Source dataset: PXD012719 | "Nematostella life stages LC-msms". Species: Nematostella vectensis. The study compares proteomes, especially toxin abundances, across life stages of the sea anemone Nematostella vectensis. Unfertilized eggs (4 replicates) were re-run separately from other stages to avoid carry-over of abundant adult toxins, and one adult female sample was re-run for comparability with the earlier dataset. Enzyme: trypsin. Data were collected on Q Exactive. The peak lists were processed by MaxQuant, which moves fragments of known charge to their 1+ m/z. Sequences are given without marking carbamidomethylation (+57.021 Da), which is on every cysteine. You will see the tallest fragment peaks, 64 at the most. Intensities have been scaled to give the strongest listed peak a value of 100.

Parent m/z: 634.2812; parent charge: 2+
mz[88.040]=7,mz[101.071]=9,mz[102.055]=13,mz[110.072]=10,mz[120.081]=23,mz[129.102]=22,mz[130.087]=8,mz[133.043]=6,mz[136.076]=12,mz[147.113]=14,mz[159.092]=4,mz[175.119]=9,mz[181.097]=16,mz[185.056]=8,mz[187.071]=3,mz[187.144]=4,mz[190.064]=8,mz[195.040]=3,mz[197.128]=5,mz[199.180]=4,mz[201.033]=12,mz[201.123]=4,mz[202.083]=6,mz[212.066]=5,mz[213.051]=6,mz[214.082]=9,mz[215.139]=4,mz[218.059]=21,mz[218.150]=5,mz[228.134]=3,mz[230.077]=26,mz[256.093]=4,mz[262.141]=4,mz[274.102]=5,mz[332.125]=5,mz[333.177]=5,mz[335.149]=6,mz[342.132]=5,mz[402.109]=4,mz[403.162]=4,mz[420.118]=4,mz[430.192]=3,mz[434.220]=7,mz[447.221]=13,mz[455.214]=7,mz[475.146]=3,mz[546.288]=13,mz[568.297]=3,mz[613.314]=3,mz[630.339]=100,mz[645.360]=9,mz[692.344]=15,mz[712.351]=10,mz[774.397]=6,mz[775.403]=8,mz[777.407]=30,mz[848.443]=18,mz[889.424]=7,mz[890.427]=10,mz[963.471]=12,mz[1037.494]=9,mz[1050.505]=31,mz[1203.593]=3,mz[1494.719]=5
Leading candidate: GCSDAFPVVCR (0.99)
Calculated mass: 1266.5485 Da
Protein match: Neuropeptide ShK-like2 (A7SRR3)
Organism: Nematostella vectensis
Fragment ions:
  175.119 y1 +R
  335.149 y2 +C
  434.220 y3 +V
  630.339 y5 +PV
  777.407 y6 +F
  848.443 y7 +A
  963.471 y8 +D
  1050.505 y9 +S
  218.059 b2 +GC
  420.118 b4 +SD
  613.314 y5-NH3
  402.109 b4-H2O
  190.064 a2
  187.071 internal-DA
  197.128 internal-PV
  256.093 internal-SDA-H2O
  274.102 internal-SDA
  88.040 imm(D)
  120.081 imm(F)
  133.043 imm(C(cam))